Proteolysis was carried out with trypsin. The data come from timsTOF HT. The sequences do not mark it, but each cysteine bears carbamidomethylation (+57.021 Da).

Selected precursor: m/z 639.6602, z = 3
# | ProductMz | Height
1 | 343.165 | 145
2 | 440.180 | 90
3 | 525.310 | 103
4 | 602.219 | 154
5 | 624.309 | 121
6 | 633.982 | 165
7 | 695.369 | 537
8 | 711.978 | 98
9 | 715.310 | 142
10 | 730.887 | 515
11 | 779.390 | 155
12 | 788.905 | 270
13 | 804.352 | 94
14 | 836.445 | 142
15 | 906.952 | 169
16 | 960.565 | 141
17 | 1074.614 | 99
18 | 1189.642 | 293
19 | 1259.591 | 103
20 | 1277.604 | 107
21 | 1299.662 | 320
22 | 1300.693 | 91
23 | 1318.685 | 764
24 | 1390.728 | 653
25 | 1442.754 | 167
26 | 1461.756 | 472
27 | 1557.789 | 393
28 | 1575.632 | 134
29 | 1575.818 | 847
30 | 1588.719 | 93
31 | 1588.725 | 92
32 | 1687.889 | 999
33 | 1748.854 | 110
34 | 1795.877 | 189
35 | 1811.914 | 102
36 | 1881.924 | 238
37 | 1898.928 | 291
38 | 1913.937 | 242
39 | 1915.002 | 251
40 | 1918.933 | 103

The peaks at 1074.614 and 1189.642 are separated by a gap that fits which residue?
The gap amounts to 115.028; the matching residue is aspartate (D) at residue mass 115.027.

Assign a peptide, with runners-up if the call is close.
DNLNAAEDNSDLKKLEK [99%]

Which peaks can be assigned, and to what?
b3+ at 343.17 | b4-NH3+ at 440.18 | precursor-NH3+++ at 633.98 | y12++ at 695.37 | y13++ at 730.89 | y14-NH3++ at 779.39 | y8+ at 960.57 | y9+ at 1074.61 | y10+ at 1189.64 | y11-H2O+ at 1300.69 | y11+ at 1318.69 | y13-H2O+ at 1442.75 | y14-NH3+ at 1557.79 | y15+ at 1687.89

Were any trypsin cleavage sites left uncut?
After K13 and K14; 2 in total.

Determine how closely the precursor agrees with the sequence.
theoretical_mz=639.6568; error=+5.2 ppm.